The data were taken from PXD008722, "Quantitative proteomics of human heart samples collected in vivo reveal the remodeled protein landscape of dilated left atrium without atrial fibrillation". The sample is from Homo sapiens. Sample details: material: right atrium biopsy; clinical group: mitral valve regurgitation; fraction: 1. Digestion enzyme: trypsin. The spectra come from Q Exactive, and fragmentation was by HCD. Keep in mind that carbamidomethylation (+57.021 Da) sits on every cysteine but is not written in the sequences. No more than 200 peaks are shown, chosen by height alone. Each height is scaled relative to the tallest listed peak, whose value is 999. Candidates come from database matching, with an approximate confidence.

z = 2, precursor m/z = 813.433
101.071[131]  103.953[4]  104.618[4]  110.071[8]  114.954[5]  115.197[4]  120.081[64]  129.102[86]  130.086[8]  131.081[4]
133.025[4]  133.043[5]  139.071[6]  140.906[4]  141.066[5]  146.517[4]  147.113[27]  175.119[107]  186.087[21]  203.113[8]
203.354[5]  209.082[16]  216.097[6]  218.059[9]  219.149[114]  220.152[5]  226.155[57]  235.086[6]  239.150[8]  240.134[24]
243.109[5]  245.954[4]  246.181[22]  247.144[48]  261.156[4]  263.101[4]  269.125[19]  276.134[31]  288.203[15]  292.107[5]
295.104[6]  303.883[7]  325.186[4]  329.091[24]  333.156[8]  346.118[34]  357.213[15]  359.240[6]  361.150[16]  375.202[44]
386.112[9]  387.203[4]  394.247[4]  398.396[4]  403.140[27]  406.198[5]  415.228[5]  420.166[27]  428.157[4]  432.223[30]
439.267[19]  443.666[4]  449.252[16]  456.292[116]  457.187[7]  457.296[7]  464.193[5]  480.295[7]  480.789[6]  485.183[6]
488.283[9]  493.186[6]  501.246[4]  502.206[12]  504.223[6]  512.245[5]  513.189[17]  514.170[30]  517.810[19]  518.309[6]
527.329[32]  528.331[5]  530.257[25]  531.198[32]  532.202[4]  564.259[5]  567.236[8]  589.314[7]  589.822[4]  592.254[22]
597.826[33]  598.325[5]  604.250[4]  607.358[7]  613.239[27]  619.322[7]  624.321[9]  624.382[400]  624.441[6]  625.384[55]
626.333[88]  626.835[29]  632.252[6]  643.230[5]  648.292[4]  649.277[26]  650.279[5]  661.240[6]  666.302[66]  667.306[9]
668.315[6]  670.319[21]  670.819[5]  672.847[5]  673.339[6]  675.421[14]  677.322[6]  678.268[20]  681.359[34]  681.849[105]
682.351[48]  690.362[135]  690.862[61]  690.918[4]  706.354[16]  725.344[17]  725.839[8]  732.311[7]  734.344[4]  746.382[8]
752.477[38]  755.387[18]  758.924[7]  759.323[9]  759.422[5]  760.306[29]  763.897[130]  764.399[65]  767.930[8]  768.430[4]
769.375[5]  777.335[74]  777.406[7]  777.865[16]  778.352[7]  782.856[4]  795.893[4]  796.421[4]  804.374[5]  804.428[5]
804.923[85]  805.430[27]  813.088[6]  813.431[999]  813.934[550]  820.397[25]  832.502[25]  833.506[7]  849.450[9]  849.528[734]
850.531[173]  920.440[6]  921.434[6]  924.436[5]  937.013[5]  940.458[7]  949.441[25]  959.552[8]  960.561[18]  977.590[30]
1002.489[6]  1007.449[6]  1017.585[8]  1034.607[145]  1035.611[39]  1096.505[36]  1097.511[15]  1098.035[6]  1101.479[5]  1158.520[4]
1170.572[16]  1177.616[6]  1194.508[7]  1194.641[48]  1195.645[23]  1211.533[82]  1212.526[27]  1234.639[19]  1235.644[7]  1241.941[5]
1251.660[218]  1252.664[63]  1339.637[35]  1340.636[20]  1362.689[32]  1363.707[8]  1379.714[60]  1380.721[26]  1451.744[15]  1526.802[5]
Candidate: VFQGCGQPKPAPALR
Estimated confidence: 0.99
Calculated monoisotopic mass: 1624.8508 Da; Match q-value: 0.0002; From protein: Glypican-6 (GPC6, Q9Y625); Protein's organism: Homo sapiens; Residues the ladder does not order: none
Ions assigned:
175.119	y1 +R
288.203	y2 +L
359.240	y3 +A
456.292	y4 +P
527.329	y5 +A
624.382	y6 +P
752.477	y7 +K
849.528	y8 +P
977.590	y9 +Q
1034.607	y10 +G
517.810	y10++
1194.641	y11 +C
597.826	y11++
1251.660	y12 +G
626.333	y12++
1379.714	y13 +Q
690.362	y13++
763.897	y14++ +F
247.144	b2 +VF
375.202	b3 +Q
432.223	b4 +G
592.254	b5 +C
649.277	b6 +G
777.335	b7 +Q
1002.489	b9 +PK
1170.572	b11 +PA
1451.744	b14 +PAL
439.267	y4-NH3
607.358	y6-NH3
832.502	y8-NH3
960.561	y9-NH3
480.789	y9-NH3++
1017.585	y10-NH3
1177.616	y11-NH3
589.314	y11-NH3++
1234.639	y12-NH3
1362.689	y13-NH3
681.849	y13-NH3++
755.387	y14-NH3++
632.252	b6-NH3
759.323	b7-H2O
760.306	b7-NH3
219.149	a2
564.259	a5
804.428	precursor-H2O++
804.923	precursor-NH3++
813.431	precursor++
186.087	internal-QG
218.059	internal-GC
226.155	internal-PK
240.134	internal-APA
276.134	internal-FQ
333.156	internal-FQG
346.118	internal-QGC
394.247	internal-PKPA
403.140	internal-QGCG
493.186	internal-FQGC
101.071	immonium Q
120.081	immonium F
133.043	immonium C(cam)
220.152	a2 M+1
457.296	y4 M+1
518.309	y10++ M+1
528.331	y5 M+1
598.325	y11++ M+1
625.384	y6 M+1
626.835	y12++ M+1
650.279	b6 M+1
682.351	y13-NH3++ M+1
690.862	y13++ M+1
764.399	y14++ M+1
805.430	precursor-NH3++ M+1
813.934	precursor++ M+1
833.506	y8-NH3 M+1
850.531	y8 M+1
1035.611	y10 M+1
1195.645	y11 M+1
1235.644	y12-NH3 M+1
1252.664	y12 M+1
1380.721	y13 M+1